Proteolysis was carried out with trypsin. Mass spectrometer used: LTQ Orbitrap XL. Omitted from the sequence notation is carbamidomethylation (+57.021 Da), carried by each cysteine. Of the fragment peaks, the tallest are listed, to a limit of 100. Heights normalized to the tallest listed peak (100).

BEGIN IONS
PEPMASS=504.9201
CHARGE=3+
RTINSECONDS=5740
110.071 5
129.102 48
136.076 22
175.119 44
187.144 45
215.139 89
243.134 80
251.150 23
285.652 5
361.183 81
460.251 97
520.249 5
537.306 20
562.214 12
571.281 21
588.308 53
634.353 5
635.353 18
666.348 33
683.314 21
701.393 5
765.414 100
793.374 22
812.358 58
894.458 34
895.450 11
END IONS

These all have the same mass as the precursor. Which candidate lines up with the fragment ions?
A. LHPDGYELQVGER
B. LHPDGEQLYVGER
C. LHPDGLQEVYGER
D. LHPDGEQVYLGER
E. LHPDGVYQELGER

A

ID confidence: firm
Marked peaks:
460.25  y4
215.14  internal EL-CO
361.18  y3
243.13  internal EL
812.36  b7
588.31  y5
175.12  y1
251.15  b2
136.08  Imm-Y
571.28  y5-NH3
683.31  b6
562.21  internal PDGYE
285.65  y5-H2O(2+)
701.39  y6
110.07  Imm-H
520.25  b5